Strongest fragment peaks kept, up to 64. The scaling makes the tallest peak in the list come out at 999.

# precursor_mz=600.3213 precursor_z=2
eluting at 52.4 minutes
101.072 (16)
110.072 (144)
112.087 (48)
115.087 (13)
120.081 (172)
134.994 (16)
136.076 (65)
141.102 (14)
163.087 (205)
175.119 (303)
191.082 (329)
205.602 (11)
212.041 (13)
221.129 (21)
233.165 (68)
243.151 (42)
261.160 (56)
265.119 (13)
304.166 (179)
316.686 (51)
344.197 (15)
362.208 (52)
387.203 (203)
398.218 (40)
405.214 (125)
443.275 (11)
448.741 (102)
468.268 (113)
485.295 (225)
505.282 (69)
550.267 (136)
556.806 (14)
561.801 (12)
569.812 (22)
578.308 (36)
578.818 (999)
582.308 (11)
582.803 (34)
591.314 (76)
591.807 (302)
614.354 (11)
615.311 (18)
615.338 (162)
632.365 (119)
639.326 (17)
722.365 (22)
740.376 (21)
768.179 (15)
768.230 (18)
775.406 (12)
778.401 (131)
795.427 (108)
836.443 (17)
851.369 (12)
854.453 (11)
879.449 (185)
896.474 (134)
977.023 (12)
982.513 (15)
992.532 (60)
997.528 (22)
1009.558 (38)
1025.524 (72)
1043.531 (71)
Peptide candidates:
  (carb)-FLTYFPGRR | firm, 99%
Calculated mass: 1198.6247 Da
Precursor error: +2.8 ppm
Intensity explained: 67%
Cleavages seen: 6 of 8
Order not fixed by the main ion series: P6-R8
Marked peaks: y1 175.119, y4 485.295, y4^2 243.151, y5 632.365, y5^2 316.686, y6 795.427, y6^2 398.218, y7 896.474, y7^2 448.741, y8 1009.558, y8^2 505.282, b1 191.082, b2 304.166, b3 405.214, b8 1025.524, y4-NH3 468.268, y5-NH3 615.338, y6-NH3 778.401, y7-NH3 879.449, y8-NH3 992.532, b3-H2O 387.203, b4-H2O 550.267, a1 163.087, a8 997.528, precursor-H2O^2 591.314, precursor-NH3^2 591.807, TY internal 265.119, immonium R-NH3 112.087, immonium F 120.081, immonium Y 136.076

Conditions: The origin of the sample is Homo sapiens. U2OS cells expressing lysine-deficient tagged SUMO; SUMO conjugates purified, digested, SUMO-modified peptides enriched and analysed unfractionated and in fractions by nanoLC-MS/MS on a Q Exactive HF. Sample details: strain: U2OS; material: cells; method: Q Exactive HF; fraction: F6. The proteins had been digested by trypsin. Precursor fragmentation: HCD.